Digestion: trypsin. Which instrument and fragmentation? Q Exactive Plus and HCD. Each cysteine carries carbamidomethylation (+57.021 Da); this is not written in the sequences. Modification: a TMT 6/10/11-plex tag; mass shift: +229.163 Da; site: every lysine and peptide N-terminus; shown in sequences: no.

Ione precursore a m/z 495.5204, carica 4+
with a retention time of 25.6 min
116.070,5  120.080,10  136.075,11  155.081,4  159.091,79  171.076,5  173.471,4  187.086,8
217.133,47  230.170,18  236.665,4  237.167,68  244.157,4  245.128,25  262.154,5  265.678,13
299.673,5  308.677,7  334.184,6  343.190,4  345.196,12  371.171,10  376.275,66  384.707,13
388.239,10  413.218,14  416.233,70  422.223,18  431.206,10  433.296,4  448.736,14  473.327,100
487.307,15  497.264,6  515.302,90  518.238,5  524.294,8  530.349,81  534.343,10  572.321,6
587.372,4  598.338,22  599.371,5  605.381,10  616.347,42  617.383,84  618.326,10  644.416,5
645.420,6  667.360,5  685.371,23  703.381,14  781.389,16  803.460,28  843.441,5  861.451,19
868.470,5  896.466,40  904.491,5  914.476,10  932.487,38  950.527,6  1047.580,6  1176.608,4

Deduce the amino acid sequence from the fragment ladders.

Since the precursor at m/z 495.5204 has charge 4+, its neutral mass is 1978.052 Da.

y ladder, starting at 19.018 for water plus a proton, read from the C-terminus:
y1 376.275: +357.257 = K(+229.16)
y2 473.327: +97.052 = P
y3 530.349: +57.022 = G
y4 617.383: +87.034 = S
y5 803.460: +186.077 = W
y6 950.527: +147.067 = F
y7 1047.580: +97.053 = P
Mass difference, last y ion to MH+: 931.48 = a gap of unknown composition

Start at 1.007 (a proton) and follow the b series from the N-terminus:
b1 345.196: +344.189 = D with the terminal +229.16
b2 416.233: +71.037 = A
b3 515.302: +99.069 = V
b4 616.347: +101.045 = T
b5 703.381: +87.034 = S
b7 861.451: +158.070 = a gap that could be A + S, or G + T
b8 932.487: +71.036 = A
b10 1176.608: +244.121 = a gap that could be F + P, or L/I + M

Partial sequence: DAVTS[158.070]APFWSGPK.

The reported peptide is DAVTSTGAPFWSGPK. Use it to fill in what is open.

158.070: TG, 158.069 by calculation
Total: 1978.057 Da calculated, 1978.052 Da from the precursor.

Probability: 99%
Assigned peaks:
y1	376.275
y2	473.327
y2²⁺	237.167
y3	530.349
y3²⁺	265.678
y4	617.383
y5	803.460
y6	950.527
y7	1047.580
y7²⁺	524.294
b1	345.196
b2	416.233
b3	515.302
b4	616.347
b5	703.381
b7	861.451
b8	932.487
b10	1176.608
y4-H2O	599.371
b4-H2O	598.338
b5-H2O	685.371
b7-H2O	843.441
b8-H2O	914.476
a2	388.239
a3	487.307
a8	904.491
int GP	155.081
int PF-CO	217.133
int PF	245.128
int PFW	431.206
int PFWS	518.238
imm(F)	120.080
imm(W)	159.091
cleaved tag	230.170